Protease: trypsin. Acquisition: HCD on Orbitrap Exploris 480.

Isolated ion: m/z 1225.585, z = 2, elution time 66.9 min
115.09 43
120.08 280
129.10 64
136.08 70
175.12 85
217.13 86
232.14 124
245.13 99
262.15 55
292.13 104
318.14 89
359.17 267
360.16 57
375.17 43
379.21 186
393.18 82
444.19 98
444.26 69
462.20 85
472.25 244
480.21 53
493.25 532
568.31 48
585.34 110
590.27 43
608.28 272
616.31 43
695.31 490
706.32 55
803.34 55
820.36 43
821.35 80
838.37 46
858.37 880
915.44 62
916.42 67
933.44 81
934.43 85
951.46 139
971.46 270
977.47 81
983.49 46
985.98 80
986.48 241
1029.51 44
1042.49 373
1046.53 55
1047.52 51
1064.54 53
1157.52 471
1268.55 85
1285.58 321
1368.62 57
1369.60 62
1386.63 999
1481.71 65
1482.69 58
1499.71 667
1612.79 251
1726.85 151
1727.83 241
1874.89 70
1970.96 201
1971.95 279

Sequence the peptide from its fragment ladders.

The precursor ion at m/z 1225.585 carries charge 2+, so its neutral mass is 2449.155 Da.

With water plus a proton (19.018) as the starting point, the y ladder from the C-terminus reads:
y1 175.12: +156.10 = R
y2 232.14: +57.02 = G
y3 379.21: +147.07 = F
y5 608.28: +229.07 = a gap that fits D + N (order open)
y6 695.31: +87.03 = S
y7 858.37: +163.06 = Y
y8 971.46: +113.09 = L/I
y9 1042.49: +71.03 = A
y10 1157.52: +115.03 = D
y11 1285.58: +128.06 = Q
y12 1386.63: +101.05 = T
y13 1499.71: +113.08 = L/I
y14 1612.79: +113.08 = L/I
y15 1726.85: +114.06 = N
y17 1970.96: +244.11 = a gap that fits F + P, or L/I + M (order open)
Beyond the last y ion, up to the whole peptide (MH+): 479.20 = a stretch of undetermined residues

The b series is read from the N-terminus and starts from a proton (1.007):
b ion 393.18: +392.17 = a stretch of undetermined residues
b ion 480.21: +87.03 = S
b ion 838.37: +358.16 = a stretch of undetermined residues
b ion 951.46: +113.09 = L/I
b ion 1064.54: +113.08 = L/I

That gives (392.17 Da)S(244.11 Da)NLLTQDALYS(229.07 Da)FGR; these steps do not settle the rest. Read L as L or I.

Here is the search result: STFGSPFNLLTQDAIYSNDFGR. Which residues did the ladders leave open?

Gap 392.17 -> STFG (392.170)
Gap 244.11 -> PF (244.121)
Gap 229.07 -> ND (229.070)
Its calculated mass is 2449.155 Da, and the precursor gives 2449.155.

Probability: 98%
Identified fragments:
mz,ion
175.12,y1
232.14,y2
379.21,y3
608.28,y5
695.31,y6
858.37,y7
971.46,y8
1042.49,y9
1157.52,y10
1285.58,y11
1386.63,y12
1499.71,y13
1612.79,y14
1726.85,y15
1970.96,y17
985.98,y17++
393.18,b4
480.21,b5
838.37,b8
951.46,b9
1064.54,b10
590.27,y5-H2O
1268.55,y11-NH3
1368.62,y12-H2O
1369.60,y12-NH3
1481.71,y13-H2O
1482.69,y13-NH3
977.47,y17-NH3++
318.14,b3-H2O
375.17,b4-H2O
462.20,b5-H2O
706.32,b7-H2O
820.36,b8-H2O
821.35,b8-NH3
933.44,b9-H2O
934.43,b9-NH3
1046.53,b10-H2O
1047.52,b10-NH3
217.13,int. PF-CO
245.13,int. PF
292.13,int. FGS
359.17,int. PFN
472.25,int. PFNL
585.34,int. PFNLL
120.08,immonium F
136.08,immonium Y
1971.95,y17 iso1